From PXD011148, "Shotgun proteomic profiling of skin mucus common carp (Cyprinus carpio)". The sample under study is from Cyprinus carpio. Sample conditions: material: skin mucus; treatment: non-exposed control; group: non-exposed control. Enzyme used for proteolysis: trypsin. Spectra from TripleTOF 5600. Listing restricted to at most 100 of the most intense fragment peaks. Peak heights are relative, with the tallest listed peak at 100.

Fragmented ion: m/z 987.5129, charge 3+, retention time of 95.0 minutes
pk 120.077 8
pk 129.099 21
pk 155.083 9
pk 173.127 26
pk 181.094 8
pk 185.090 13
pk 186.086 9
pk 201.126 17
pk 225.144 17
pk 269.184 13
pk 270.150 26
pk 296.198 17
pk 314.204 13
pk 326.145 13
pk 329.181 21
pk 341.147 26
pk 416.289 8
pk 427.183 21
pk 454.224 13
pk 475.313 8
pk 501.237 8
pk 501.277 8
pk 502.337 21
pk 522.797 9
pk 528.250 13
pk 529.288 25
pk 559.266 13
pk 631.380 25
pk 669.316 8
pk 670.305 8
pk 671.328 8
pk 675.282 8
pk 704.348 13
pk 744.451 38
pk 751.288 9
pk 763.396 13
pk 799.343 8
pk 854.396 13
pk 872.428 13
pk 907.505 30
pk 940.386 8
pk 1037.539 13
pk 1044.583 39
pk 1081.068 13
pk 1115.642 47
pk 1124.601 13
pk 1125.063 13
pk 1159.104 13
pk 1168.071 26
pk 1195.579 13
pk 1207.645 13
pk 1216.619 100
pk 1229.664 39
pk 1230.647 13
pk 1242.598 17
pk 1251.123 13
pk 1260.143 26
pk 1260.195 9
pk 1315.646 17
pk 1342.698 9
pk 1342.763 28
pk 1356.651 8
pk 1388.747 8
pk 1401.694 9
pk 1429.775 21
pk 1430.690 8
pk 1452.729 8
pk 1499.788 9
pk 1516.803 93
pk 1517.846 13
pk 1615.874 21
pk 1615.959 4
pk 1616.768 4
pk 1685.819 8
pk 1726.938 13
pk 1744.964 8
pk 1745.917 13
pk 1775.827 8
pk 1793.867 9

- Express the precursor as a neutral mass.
  Neutral mass: 2959.517 Da; formula: (m/z − 1.00728) × 3.

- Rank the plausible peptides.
  TVLQSPSSSISEEVSSLNAHYLELLTR (99%)

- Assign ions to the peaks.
  502.337 is y4; 631.380 is y5; 744.451 is y6; 1044.583 is y8; 522.797 is y8++; 1115.642 is y9; 1229.664 is y10; 1342.763 is y11; 1429.775 is y12; 1516.803 is y13; 1615.874 is y14; 1037.539 is y18++; 1081.068 is y19++; 1168.071 is y21++; 1260.143 is y23++; 201.126 is b2; 314.204 is b3; 529.288 is b5; 1216.619 is b12; 1499.788 is y13-NH3; 1726.938 is y15-H2O; 1159.104 is y21-H2O++; 1251.123 is y23-H2O++; 1315.646 is y24-NH3++; 296.198 is b3-H2O; 173.127 is a2; 185.090 is internal-SP; 186.086 is internal-NA; 329.181 is internal-LQS